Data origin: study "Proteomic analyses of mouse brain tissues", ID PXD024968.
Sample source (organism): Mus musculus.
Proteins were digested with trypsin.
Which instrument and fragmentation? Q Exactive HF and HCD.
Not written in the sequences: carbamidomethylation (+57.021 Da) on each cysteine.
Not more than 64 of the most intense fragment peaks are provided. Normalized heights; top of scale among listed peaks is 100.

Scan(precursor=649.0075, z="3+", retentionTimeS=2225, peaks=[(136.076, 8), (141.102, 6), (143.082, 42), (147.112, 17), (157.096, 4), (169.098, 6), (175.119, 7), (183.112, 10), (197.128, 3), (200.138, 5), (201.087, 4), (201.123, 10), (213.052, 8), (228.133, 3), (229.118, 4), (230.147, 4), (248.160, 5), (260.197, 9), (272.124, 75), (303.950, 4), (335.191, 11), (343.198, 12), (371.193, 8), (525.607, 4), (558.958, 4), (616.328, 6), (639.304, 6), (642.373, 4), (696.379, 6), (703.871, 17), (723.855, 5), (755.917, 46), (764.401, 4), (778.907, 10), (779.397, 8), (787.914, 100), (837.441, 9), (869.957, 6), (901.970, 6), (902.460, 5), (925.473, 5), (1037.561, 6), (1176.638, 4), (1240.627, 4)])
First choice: AAEVPAPIRDLSM(+15.99)KDSTK (strong, 90%)
Elemental formula: C82H141N23O29S; Calculated monoisotopic mass: 1943.9986 Da; Precursor mass error: +1.0 ppm; Matched intensity: 79%; Bond coverage: 8 of 17; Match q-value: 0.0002; Protein's organism: Mus musculus
Peak assignments:
147.112	y_1
248.160	y_2
335.191	y_3
925.473	y_8
703.871	y_12^2
787.914	y_14^2
837.441	y_15^2
901.970	y_16^2
143.082	b_2
272.124	b_3
371.193	b_4
230.147	y_2-H2O
755.917	y_14-CH4SO^2
778.907	y_14-H2O^2
779.397	y_14-NH3^2
343.198	a_4
141.102	int. PA-CO
169.098	int. PA
183.112	int. LS-H2O
197.128	int. VP
201.087	int. AE
201.123	int. LS
229.118	int. EV